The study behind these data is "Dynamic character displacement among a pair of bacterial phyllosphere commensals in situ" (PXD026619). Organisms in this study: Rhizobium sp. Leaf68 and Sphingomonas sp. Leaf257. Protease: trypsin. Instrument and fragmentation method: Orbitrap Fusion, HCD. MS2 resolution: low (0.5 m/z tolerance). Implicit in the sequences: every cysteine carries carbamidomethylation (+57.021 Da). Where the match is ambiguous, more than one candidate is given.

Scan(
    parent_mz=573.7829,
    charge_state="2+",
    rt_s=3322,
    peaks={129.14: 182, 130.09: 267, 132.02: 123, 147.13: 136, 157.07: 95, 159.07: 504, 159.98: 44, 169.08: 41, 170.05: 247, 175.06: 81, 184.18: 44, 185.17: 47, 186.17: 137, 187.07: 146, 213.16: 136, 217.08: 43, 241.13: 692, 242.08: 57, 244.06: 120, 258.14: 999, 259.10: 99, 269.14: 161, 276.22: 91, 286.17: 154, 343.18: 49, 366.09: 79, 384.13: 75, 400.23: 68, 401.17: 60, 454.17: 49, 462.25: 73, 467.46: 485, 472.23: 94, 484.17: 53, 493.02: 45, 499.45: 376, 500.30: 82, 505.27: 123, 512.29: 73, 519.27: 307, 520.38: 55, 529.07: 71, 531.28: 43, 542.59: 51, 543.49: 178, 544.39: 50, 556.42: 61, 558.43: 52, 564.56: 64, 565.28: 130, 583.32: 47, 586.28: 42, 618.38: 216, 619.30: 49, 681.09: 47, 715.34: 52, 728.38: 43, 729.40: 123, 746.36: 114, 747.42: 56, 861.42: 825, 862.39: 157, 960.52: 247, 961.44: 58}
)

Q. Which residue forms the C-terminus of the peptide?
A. It is lysine (K).

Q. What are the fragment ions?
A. 147.13 -> y1 | 276.22 -> y2 | 462.25 -> y3 | 519.27 -> y4 | 618.38 -> y5 | 746.36 -> y6 | 861.42 -> y7 | 960.52 -> y8 | 286.17 -> b2 | 401.17 -> b3 | 129.14 -> y1-H2O | 130.09 -> y1-NH3 | 728.38 -> y6-H2O | 729.40 -> y6-NH3 | 269.14 -> b2-NH3 | 384.13 -> b3-NH3 | 512.29 -> b4-NH3 | 258.14 -> a2 | 520.38 -> y4 isotope | 619.30 -> y5 isotope | 747.42 -> y6 isotope | 862.39 -> y7 isotope | 961.44 -> y8 isotope

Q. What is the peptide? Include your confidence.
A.
#1 WVDQVGWEK - 99%